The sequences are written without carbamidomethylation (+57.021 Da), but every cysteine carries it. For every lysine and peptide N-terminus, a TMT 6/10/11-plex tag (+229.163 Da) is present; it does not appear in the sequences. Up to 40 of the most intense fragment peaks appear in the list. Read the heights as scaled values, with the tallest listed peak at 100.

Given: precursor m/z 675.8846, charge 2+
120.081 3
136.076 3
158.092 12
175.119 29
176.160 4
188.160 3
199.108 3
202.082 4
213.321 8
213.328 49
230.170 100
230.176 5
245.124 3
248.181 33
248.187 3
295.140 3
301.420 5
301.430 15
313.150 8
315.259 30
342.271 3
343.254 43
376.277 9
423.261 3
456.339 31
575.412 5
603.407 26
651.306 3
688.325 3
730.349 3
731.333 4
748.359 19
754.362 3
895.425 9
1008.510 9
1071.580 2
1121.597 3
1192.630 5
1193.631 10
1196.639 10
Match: LLFPTNSSSR
Confidence: firm, 99%
Backbone bonds with an ion: 5 of 9 | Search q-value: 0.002 | Neutral mass: 1349.755 Da | Order taken from the database: T5-S9
Peak assignments: 175.12 y1 | 651.31 y6 | 748.36 y7 | 895.43 y8 | 1008.51 y9 | 343.25 b1 | 456.34 b2 | 603.41 b3 | 158.09 y1-NH3 | 245.12 y2-NH3 | 730.35 y7-H2O | 731.33 y7-NH3 | 315.26 a1 | 575.41 a3 | 199.11 internal-PT | 202.08 internal-NS | 295.14 internal-PTN-H2O | 313.15 internal-PTN | 120.08 imm(F) | 230.17 cleaved tag

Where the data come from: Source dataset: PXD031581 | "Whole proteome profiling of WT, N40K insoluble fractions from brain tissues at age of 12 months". The sample originates from Mus musculus. Conditions of this sample: run type: fraction series; material: hippocampus; time: 12 months of age; extract: RIPA-insoluble fraction (8 M urea, 2% SDS); tmt mix: wild type and N40K transgenic; fraction: 34. The enzyme used for digestion was trypsin. Fragment spectra were generated by HCD and measured on Q Exactive HF.